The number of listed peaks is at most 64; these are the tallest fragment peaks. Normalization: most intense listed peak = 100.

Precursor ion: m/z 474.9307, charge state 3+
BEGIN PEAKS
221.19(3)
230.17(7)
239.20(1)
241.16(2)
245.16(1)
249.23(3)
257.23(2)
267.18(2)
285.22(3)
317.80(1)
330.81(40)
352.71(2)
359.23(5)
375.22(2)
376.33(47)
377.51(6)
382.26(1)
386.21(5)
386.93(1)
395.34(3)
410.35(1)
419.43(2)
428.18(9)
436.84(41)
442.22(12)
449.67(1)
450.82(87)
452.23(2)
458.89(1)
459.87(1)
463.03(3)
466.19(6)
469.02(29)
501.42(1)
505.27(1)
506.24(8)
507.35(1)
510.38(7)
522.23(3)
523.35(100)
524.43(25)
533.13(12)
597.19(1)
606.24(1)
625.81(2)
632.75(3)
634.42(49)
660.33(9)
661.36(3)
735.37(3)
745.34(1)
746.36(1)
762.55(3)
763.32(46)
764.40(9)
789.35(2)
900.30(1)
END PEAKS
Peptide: (+229.16)-EFQEHFK(+229.16)
Confidence: secure
Lower-ranked matches: nothing close
Monoisotopic mass: 1421.7709 Da
Share of listed intensity explained: 73%
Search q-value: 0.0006
Species: Paratrimastix pyriformis
Precursor neutral mass: 1421.770 Da
Explained peaks:
* 376.33 = y1
* 523.35 = y2
* 660.33 = y3
* 330.81 = y3++
* 395.34 = y4++
* 533.13 = y6++
* 634.42 = b3
* 763.32 = b4
* 450.82 = b5++
* 386.21 = y4-H2O++
* 442.22 = b5-NH3++ or b5-H2O++
* 469.02 = precursor-H2O+++
* 377.51 = y1 13C
* 661.36 = y3 13C
* 764.40 = b4 13C

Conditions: The sample analysed here came from Paratrimastix pyriformis. Sample details: material: cells; tmt channels: differential centrifugation subcellular fractions (LOPIT). Protease for the digest: trypsin. Measured on Orbitrap Fusion (CID). Fragment tolerance: 0.5 m/z.